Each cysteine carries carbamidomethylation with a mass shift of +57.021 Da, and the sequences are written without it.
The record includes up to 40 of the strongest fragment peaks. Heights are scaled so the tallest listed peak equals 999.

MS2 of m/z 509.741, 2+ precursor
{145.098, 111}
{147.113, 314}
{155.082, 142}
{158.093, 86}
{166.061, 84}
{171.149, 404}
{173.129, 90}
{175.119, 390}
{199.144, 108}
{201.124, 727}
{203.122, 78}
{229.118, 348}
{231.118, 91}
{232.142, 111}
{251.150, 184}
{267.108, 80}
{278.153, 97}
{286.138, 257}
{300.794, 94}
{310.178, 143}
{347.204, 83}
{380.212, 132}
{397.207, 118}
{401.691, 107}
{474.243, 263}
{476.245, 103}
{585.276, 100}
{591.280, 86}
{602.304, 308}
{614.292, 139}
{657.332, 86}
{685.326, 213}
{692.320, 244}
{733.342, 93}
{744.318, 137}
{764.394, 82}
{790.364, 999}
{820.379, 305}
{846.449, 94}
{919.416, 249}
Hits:
1. VEGMQNQGR, probability 0.99
Formula: C39H67N15O15S | Monoisotopic mass: 1017.4662 Da | Backbone bonds with an ion: 7 of 8 | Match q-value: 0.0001 | Taxon: Rattus norvegicus | Observed mass: 1017.467 Da | Order not fixed by the main ion series: N6-Q7
Ion assignments:
{145.098, 111} (unknown)
{147.113, 314} (unknown)
{155.082, 142} (unknown)
{158.093, 86} (y1-NH3+)
{166.061, 84} (unknown)
{171.149, 404} (unknown)
{173.129, 90} (unknown)
{175.119, 390} (y1+)
{199.144, 108} (unknown)
{201.124, 727} (a2+)
{203.122, 78} (unknown)
{229.118, 348} (b2+)
{231.118, 91} (unknown)
{232.142, 111} (y2+)
{251.150, 184} (unknown)
{267.108, 80} (unknown)
{278.153, 97} (unknown)
{286.138, 257} (b3+)
{300.794, 94} (unknown)
{310.178, 143} (unknown)
{347.204, 83} (unknown)
{380.212, 132} (unknown)
{397.207, 118} (unknown)
{401.691, 107} (unknown)
{474.243, 263} (y4+)
{476.245, 103} (unknown)
{585.276, 100} (y5-NH3+)
{591.280, 86} (unknown)
{602.304, 308} (y5+)
{614.292, 139} (unknown)
{657.332, 86} (unknown)
{685.326, 213} (unknown)
{692.320, 244} (unknown)
{733.342, 93} (y6+)
{744.318, 137} (unknown)
{764.394, 82} (unknown)
{790.364, 999} (y7+)
{820.379, 305} (unknown)
{846.449, 94} (unknown)
{919.416, 249} (y8+)

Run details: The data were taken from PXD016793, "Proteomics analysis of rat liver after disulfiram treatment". The sample material stems from Rattus norvegicus. Sample conditions: strain: Sprague-Dawley; material: liver; treatment: disulfiram; dose: 100 mg/kg body weight; medium: standard diet; time: 12 weeks. The proteins were cleaved with trypsin. The peptide ions were fragmented by HCD; the mass spectrometer was Q Exactive.